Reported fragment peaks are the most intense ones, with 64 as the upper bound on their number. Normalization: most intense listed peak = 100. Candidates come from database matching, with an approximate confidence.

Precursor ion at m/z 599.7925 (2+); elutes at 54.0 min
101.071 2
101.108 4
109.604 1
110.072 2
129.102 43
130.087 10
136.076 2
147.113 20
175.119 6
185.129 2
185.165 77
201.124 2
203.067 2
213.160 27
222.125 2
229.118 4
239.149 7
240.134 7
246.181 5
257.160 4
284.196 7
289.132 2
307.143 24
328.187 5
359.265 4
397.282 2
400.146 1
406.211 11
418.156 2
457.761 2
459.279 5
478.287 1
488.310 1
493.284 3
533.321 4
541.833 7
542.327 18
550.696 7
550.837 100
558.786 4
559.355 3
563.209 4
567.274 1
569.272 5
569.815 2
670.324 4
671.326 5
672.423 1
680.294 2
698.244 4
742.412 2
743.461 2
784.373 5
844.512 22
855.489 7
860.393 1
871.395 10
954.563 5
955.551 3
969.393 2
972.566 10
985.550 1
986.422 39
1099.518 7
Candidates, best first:
  VLDSNTYVC(cam)K (0.99)
Bonds covered: 9 of 9
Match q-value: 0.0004
Organism: Mus musculus
Measured neutral mass: 1197.570 Da
Order not fixed by the main ion series: none
Annotated peaks:
  147.113 y1
  307.143 y2
  406.211 y3
  569.272 y4
  670.324 y5
  784.373 y6
  871.395 y7
  986.422 y8
  1099.518 y9
  213.160 b2
  328.187 b3
  129.102 y1-H2O
  130.087 y1-NH3
  289.132 y2-H2O
  969.393 y8-NH3
  185.165 a2
  201.124 internal LD-CO
  203.067 internal DS
  229.118 internal LD
  418.156 internal DSNT
  101.108 K immonium
  136.076 Y immonium

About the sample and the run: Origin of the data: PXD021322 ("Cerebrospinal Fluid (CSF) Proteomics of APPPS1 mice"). Derived from Mus musculus. The sample: material: cerebrospinal fluid; time: adult. The enzyme used for digestion was trypsin. Tandem mass spectra were obtained on Q Exactive by means of HCD fragmentation.